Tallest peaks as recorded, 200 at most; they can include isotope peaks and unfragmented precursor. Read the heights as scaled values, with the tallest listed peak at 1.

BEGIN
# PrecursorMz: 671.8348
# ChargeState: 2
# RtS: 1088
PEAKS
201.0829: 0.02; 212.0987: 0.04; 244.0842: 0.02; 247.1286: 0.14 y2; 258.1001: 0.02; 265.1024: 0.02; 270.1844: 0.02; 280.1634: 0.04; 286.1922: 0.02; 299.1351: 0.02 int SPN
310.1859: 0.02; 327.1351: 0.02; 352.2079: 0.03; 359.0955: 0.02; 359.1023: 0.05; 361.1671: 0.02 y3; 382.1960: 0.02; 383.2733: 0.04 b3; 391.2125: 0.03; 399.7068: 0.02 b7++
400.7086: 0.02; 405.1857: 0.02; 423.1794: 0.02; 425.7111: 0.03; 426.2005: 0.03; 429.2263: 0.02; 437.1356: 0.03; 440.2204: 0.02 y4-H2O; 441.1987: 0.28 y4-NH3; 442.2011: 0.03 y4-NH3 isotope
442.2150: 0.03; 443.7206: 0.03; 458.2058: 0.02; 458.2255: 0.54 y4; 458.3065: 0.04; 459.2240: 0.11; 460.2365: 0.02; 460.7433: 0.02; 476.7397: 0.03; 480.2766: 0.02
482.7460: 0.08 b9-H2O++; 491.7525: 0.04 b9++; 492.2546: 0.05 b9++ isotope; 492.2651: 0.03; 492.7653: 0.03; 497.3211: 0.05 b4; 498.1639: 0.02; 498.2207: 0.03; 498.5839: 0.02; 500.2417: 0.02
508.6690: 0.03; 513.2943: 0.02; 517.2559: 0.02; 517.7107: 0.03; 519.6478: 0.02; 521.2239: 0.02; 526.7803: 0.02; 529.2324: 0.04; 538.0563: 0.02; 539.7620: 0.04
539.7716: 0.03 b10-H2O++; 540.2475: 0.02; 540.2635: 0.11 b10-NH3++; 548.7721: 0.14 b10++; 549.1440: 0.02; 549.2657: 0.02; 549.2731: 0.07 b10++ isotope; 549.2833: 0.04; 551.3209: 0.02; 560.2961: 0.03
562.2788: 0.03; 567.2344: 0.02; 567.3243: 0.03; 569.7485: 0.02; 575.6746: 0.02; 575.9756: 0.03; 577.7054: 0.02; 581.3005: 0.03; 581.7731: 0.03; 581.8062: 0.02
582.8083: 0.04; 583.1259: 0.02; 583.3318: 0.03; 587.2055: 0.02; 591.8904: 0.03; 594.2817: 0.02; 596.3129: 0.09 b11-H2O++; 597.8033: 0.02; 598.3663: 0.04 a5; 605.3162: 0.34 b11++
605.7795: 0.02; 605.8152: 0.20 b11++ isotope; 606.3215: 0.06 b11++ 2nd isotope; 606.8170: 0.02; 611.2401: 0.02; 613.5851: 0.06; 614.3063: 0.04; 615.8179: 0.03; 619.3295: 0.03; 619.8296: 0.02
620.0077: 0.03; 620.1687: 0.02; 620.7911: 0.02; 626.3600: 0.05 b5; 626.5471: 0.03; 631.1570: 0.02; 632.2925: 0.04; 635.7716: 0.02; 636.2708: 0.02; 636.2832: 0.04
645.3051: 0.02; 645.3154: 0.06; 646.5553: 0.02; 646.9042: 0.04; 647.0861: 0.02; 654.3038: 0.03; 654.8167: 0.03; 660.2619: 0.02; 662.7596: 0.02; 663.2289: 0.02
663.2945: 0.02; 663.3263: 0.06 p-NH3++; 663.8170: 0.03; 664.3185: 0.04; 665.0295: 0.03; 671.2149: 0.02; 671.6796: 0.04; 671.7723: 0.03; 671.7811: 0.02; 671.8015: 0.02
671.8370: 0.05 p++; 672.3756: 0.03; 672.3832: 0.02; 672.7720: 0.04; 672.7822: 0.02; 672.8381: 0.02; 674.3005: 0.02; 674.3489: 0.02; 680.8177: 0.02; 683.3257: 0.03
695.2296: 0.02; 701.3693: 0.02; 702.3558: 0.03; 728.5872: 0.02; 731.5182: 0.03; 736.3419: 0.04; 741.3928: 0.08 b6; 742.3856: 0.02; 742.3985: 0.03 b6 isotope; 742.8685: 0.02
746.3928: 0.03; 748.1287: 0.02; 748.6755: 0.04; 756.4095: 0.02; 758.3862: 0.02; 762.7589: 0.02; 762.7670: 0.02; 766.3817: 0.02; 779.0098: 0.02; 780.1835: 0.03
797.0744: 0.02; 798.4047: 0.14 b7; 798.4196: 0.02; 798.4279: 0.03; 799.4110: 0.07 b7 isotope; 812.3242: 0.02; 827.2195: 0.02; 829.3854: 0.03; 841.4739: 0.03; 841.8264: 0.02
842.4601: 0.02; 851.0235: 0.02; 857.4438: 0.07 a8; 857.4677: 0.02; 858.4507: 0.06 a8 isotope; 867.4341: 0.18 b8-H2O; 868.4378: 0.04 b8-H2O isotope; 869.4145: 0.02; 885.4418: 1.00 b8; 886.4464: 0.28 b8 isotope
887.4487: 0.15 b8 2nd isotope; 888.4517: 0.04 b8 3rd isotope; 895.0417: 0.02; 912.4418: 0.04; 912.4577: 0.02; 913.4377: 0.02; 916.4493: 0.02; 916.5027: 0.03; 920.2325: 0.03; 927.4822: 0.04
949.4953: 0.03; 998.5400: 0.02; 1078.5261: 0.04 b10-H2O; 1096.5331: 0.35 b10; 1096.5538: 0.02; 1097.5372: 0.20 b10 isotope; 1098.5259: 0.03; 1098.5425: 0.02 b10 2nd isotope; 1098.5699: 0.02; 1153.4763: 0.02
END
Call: RILNEDGSPNLD - 99%
PTMs: none; Monoisotopic mass: 1341.6525 Da; Matched intensity: 56%; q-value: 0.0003; Organism: Mus musculus; Measured neutral mass: 1341.655 Da

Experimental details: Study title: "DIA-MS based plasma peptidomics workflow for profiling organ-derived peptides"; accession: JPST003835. Sample organism: Mus musculus. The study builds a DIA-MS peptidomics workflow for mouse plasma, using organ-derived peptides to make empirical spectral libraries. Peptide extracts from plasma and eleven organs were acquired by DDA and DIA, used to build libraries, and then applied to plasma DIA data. Endogenous peptide extraction from mouse plasma (6 µL equivalent) and organs (400 µg equivalent); timsTOF HT LC-MS with DDA and DIA acquisition; some liver DDA runs compare precursor charge ranges 1-5 and 2-5. Sample details: material: pancreas; extract: endogenous peptide extract. The peptides under study were measured in the absence of a protease digestion step. The mass spectrometer used for acquisition was timsTOF HT.